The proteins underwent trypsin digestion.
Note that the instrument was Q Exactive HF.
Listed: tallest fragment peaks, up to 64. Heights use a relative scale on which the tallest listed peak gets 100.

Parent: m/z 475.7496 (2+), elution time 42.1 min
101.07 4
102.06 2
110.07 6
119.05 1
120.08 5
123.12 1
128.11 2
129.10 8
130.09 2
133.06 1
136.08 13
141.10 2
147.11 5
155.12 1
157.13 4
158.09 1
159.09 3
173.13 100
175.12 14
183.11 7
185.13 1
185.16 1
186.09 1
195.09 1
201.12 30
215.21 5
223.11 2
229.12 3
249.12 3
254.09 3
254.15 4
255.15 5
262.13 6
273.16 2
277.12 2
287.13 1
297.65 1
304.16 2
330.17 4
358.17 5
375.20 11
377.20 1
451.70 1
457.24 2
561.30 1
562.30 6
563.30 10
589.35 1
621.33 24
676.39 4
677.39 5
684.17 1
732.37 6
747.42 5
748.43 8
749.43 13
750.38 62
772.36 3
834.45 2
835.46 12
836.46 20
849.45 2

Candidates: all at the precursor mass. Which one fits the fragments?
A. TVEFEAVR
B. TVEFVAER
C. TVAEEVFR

Result: B, TVEFVAER. The number of matched b and y ions is 6 for A, 8 for B and 4 for C.

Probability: 99%
Fragment matches:
mz,ion
173.13,a2
750.38,y6
201.12,b2
621.33,y5
175.12,y1
375.20,y3
183.11,b2-H2O
732.37,y6-H2O
120.08,F immonium
358.17,y3-NH3
330.17,b3
249.12,int. EF-CO
229.12,int. VE
849.45,y7
102.06,E immonium
304.16,y2
457.24,y4-NH3
277.12,int. EF
287.13,y2-NH3
158.09,y1-NH3